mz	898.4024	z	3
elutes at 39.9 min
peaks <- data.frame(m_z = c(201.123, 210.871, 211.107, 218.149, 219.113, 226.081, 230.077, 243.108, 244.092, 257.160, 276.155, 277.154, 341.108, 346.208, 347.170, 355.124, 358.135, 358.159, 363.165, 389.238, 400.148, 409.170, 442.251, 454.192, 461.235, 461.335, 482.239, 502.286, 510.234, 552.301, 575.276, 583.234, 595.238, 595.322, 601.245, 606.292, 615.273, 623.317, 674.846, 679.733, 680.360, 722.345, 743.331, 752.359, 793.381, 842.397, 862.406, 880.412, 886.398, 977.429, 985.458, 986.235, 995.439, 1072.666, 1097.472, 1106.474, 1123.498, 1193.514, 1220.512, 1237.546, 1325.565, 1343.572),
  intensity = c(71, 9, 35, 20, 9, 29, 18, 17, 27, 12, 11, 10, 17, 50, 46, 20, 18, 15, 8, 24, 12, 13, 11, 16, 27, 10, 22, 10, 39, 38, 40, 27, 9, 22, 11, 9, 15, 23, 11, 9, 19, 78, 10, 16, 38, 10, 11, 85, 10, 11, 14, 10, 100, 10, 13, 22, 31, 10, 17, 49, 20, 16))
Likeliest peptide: EVENEQKQENDLNQDSAFNDGAAK
Match probability: 0.99
Monoisotopic mass: 2692.1849 Da | Precursor error: +0.2 ppm | Backbone bonds with an ion: 14 of 23 | Order not shown by the fragments: E1-E3, N4-E5, Q6-Q8, E9-D11, G21-A22, A23-K24
Marked peaks:
* 201.123 = a2+
* 211.107 = b2-H2O+
* 218.149 = y2+
* 219.113 = int. AF
* 226.081 = int. EN-H2O
* 230.077 = int. ND
* 243.108 = int. NQ
* 244.092 = int. EN
* 257.160 = int. QK
* 346.208 = y4+
* 358.135 = int. NQD
* 358.159 = b3+
* 454.192 = b4-H2O+
* 461.235 = y5+
* 575.276 = y6+
* 583.234 = b5-H2O+
* 601.245 = b5+
* 722.345 = y7+
* 793.381 = y8+
* 862.406 = y9-H2O+
* 880.412 = y9+
* 977.429 = y10-H2O+
* 985.458 = b8+
* 995.439 = y10+
* 1097.472 = b9-NH3+
* 1106.474 = y11-NH3+
* 1123.498 = y11+
* 1220.512 = y12-NH3+
* 1237.546 = y12+
* 1325.565 = b11-H2O+
* 1343.572 = b11+

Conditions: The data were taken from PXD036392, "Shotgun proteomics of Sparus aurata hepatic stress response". This one is from Sparus aurata. Sample details: material: liver; trial: overcrowding; time: 54 days. The proteins underwent trypsin digestion. Instrument used: Q Exactive.